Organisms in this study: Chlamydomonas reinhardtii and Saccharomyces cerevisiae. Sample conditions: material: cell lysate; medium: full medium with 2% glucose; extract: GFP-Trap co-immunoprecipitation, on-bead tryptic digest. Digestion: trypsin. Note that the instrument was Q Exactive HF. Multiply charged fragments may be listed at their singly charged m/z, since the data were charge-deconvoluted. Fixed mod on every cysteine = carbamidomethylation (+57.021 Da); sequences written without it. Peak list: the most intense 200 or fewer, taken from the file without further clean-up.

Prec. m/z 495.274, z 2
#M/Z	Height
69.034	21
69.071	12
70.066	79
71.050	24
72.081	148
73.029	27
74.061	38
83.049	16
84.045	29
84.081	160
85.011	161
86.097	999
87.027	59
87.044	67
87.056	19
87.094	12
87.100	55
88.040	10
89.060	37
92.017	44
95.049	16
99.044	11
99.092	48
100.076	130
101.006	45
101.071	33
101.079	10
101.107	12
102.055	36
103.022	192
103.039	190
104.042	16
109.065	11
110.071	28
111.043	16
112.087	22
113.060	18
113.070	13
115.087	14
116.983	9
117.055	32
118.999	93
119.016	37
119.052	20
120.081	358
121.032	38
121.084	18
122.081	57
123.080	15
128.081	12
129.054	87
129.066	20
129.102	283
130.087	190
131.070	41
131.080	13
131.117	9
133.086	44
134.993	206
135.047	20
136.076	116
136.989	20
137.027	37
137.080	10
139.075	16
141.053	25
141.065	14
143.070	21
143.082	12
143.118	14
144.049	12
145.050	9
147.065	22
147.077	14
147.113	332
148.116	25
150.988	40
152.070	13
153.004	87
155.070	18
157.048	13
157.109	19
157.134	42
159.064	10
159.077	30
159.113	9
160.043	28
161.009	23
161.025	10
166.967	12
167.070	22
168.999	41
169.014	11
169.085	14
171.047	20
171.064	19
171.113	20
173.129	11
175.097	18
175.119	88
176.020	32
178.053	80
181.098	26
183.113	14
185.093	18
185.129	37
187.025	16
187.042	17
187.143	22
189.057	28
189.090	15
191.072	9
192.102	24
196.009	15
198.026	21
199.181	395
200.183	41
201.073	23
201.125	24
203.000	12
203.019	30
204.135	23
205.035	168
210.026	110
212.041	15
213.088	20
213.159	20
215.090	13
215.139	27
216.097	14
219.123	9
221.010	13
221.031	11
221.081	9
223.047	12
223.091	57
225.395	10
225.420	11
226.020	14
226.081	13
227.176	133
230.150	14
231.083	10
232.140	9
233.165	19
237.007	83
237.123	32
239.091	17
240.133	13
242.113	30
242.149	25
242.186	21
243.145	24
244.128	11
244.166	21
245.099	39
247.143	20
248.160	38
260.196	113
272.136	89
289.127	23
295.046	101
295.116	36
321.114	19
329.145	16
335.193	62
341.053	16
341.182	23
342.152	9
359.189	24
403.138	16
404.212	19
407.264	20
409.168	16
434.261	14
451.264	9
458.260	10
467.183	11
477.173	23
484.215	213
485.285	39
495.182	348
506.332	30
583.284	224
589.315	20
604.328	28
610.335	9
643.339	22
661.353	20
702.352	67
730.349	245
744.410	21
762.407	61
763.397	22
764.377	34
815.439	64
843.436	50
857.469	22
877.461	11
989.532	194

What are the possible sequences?
RDPDVFLK - 0.98

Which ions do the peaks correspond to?
70.066: immonium P
72.081: immonium V
84.081: immonium K-NH3
86.097: immonium L/I
88.040: immonium D
101.107: immonium K
112.087: immonium R-NH3
120.081: immonium F
121.084: immonium F iso1
129.102: y1-H2O
130.087: y1-NH3
147.113: y1
148.116: y1 iso1
242.186: y2-H2O
260.196: y2
272.136: b2
407.264: y3
467.183: b4-NH3
484.215: b4
506.332: y4
583.284: b5
604.328: y5-NH3
702.352: a6
730.349: b6
815.439: a7
843.436: b7

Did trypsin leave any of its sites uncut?
1 missed, following R1.

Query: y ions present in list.
y1, y2, y3 and y4.

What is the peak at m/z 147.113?
You are looking at y1 at m/z 147.113, which corresponds to the last residue (K), charge 1+.

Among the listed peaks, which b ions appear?
b2, b4, b5, b6 and b7.